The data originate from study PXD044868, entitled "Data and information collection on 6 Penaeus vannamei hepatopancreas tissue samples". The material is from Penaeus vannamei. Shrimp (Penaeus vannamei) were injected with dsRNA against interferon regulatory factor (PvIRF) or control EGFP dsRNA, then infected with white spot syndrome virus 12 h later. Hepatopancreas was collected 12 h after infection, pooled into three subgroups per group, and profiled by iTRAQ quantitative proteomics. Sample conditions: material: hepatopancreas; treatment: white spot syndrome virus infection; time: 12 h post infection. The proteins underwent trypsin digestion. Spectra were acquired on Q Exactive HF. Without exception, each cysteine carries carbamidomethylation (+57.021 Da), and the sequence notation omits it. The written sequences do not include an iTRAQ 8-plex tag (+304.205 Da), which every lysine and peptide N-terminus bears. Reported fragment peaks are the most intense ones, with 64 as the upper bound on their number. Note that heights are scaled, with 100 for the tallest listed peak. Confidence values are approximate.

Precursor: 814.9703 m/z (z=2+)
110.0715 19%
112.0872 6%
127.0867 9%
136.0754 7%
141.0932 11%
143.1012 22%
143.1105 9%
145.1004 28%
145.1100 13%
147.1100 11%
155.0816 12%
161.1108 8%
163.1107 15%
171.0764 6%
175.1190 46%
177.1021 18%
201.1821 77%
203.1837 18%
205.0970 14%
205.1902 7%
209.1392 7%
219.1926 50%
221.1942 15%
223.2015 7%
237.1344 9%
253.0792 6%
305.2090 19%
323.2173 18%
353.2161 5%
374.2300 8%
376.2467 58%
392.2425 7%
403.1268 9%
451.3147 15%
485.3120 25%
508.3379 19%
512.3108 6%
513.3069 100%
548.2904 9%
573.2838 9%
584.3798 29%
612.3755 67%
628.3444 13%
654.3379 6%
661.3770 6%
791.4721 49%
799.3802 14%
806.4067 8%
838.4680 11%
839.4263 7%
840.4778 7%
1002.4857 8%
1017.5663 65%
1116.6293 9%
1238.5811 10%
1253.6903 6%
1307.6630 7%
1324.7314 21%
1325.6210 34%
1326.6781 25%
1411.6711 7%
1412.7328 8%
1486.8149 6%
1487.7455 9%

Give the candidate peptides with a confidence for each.
AHVPEPWGK - 99%

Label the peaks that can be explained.
110.07 Imm-H; 305.21 tag ion; 376.25 b1; 451.31 y1; 485.31 a2; 508.34 y2; 513.31 b2; 584.38 a3; 612.38 b3; 791.47 y4; 838.47 b5; 1017.57 y6; 1116.63 y7; 1253.69 y8

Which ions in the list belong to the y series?
y1, y2, y4, y6, y7 and y8.

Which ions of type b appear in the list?
b1, b2, b3 and b5.

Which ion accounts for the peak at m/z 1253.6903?
That's y8 at m/z 1253.6903, in other words the last 8 residues (HVPEPWGK), charge 1+.